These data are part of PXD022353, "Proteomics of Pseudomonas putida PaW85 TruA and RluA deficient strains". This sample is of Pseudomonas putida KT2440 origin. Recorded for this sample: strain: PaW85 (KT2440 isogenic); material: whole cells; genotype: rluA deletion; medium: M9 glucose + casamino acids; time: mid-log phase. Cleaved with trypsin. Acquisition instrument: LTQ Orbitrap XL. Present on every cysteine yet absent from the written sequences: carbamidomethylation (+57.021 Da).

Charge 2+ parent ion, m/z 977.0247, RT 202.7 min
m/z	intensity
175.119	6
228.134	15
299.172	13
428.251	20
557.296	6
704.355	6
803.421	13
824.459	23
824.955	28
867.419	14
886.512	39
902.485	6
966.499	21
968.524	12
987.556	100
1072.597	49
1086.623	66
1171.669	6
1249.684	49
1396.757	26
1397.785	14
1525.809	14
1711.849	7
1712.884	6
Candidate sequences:
#1 KLADEFYVTGAIINAATR (probable, 90%)
Modifications: none | Molecular formula: C88H141N23O27 | Theoretical neutral mass: 1952.0367 Da | Error: -1.0 ppm | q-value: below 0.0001 | From protein: Tetratricopeptide repeat protein (PP_1787, Q88LY9) | Residues: 85-102 | Order not shown by the fragments: K1-L2, A3-D4, G10-T17
Peak labels: 987.56 is y10, 1086.62 is y11, 1249.68 is y12, 886.51 is y9, 1396.76 is y13, 966.50 is b8, 428.25 is b4, 228.13 is int(IN), 1525.81 is y14, 867.42 is b7, 299.17 is int(INA), 968.52 is p-NH3²⁺, 1711.85 is y16, 704.36 is b6, 557.30 is b5, 175.12 is y1